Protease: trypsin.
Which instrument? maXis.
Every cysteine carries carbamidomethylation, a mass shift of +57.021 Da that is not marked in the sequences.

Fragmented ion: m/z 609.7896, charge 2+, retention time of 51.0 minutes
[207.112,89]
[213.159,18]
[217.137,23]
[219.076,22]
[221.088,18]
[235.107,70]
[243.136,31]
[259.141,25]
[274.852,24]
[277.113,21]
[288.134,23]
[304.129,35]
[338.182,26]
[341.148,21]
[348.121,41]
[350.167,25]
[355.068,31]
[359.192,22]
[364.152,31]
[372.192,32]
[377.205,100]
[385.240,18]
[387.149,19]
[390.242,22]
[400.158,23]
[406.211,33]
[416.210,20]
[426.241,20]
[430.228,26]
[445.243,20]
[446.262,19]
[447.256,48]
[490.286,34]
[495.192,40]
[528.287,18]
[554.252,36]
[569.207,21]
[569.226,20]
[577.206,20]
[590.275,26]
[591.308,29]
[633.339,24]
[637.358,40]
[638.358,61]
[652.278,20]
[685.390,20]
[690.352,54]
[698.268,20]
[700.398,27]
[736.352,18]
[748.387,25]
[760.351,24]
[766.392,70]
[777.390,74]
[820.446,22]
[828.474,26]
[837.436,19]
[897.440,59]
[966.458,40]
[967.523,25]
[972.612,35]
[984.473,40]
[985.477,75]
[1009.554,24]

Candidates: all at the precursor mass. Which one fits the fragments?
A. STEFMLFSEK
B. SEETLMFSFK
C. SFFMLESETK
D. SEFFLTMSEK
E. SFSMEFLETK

Candidate E: SFSMEFLETK. Series b and y, matched ions: 0 for A, 1 for B, 3 for C, 1 for D and 7 for E.

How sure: 99%
Fragment annotation:
* 207.112 = a2
* 235.107 = b2
* 304.129 = b3-H2O
* 348.121 = internal SME
* 359.192 = y3-H2O
* 377.205 = y3
* 490.286 = y4
* 495.192 = internal FSME
* 637.358 = y5
* 748.387 = y6-H2O
* 766.392 = y6
* 897.440 = y7
* 966.458 = y8-H2O
* 984.473 = y8